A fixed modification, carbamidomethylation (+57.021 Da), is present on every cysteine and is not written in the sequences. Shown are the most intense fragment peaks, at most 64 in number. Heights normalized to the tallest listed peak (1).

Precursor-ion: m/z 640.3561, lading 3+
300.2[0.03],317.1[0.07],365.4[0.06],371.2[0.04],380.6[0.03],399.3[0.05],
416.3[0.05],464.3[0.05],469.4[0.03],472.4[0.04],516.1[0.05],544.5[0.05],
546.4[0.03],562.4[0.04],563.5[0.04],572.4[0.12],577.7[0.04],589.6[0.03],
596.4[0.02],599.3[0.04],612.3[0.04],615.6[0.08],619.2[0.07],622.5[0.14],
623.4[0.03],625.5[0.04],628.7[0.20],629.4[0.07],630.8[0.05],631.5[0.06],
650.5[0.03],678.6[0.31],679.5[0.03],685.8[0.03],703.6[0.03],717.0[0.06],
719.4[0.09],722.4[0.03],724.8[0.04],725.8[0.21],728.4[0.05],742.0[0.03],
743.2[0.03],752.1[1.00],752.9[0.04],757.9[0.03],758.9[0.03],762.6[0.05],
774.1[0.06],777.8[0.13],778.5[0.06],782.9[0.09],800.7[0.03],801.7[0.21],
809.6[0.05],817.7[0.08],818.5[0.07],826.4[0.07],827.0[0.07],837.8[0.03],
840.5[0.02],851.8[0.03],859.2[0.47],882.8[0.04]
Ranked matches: {"GIIANPNCSTIQSVVPLK(+8)": "90%"}
Formula: C77[13C]6H143N21[15N]2O26S; Bonds covered: 7 of 17; Protein match: Aspartate-semialdehyde dehydrogenase (asd, A0A0H3KGC8); Protein positions: 119-136; Protein's organism: Staphylococcus aureus; Measured neutral mass: 1918.046 Da; Residues the ladder does not order: G1-A4, P6-C8, S9-I11, P16-K18
Matched peaks: y3 at 365.4; b5 at 469.4; y5 at 563.5; y6 at 650.5; b13 2+ at 678.6; b14-H2O 2+ at 719.4; y13 2+ at 725.8; b15 2+ at 777.8; y7 at 778.5; y14 2+ at 782.9; b16-H2O 2+ at 817.7; b8 at 840.5

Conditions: Taxonomy: Staphylococcus aureus subsp. aureus str. Newman. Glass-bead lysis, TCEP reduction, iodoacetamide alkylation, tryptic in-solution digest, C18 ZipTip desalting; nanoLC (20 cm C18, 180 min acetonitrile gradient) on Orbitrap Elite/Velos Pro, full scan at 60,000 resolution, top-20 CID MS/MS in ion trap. Protease for the digest: trypsin. MS2 fragmentation method: CID. MS2 resolution: low (0.5 m/z tolerance).